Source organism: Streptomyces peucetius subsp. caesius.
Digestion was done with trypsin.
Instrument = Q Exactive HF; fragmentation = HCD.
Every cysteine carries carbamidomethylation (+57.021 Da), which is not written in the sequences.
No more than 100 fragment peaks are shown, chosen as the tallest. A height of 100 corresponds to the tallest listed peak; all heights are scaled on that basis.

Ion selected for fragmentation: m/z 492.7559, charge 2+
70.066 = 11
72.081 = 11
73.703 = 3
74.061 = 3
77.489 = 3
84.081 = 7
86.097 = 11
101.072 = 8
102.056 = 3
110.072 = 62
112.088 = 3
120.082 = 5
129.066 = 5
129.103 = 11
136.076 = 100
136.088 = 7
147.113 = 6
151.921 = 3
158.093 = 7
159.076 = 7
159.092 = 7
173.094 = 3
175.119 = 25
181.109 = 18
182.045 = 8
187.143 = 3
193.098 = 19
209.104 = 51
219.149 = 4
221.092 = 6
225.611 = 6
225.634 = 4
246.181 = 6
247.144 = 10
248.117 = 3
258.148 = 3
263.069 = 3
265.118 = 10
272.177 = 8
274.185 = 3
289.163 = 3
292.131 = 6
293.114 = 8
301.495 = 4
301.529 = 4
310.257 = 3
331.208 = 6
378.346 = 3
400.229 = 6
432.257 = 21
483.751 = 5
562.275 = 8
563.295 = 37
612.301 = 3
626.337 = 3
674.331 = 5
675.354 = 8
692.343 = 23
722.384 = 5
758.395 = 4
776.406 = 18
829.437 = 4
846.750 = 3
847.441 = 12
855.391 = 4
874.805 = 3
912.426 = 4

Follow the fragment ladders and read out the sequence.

The precursor m/z of 492.7559 at charge 2+ translates to a neutral mass of 983.497 Da.

Series: y; read from: C-terminus; start: water plus a proton (19.018):
y1 175.119: +156.101 = R
y 289.163: +114.044 = perhaps N, or G + G
y 562.275: +273.112 = a gap that fits C(+57.02) + L/I, or S + W (order open)
y 675.354: +113.079 = L/I
y 776.406: +101.052 = T
y 847.441: +71.035 = A
Remaining mass between the last y ion and MH+: 137.06 = H

Together the steps give HATL<gap 273.112><gap 114.044>R, with each open stretch written as its mass. Any L could be I.

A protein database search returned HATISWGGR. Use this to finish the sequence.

Gap 273.112 -> SW (273.111)
Gap 114.044 -> GG (114.043)
Total: 983.494 Da calculated, 983.497 Da from the precursor.

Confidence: 0.99
Labelled peaks: immonium T (74.061), immonium L/I (86.097), immonium H (110.072), immonium R-NH3 (112.088), y1-NH3 (158.093), immonium W (159.092), y1 (175.119), a2 (181.109), b2 (209.104), y3 (289.163), p-H2O++ (483.751), y5 (562.275), y6 (675.354), y7-H2O (758.395), y7 (776.406), y8-H2O (829.437), y8 (847.441)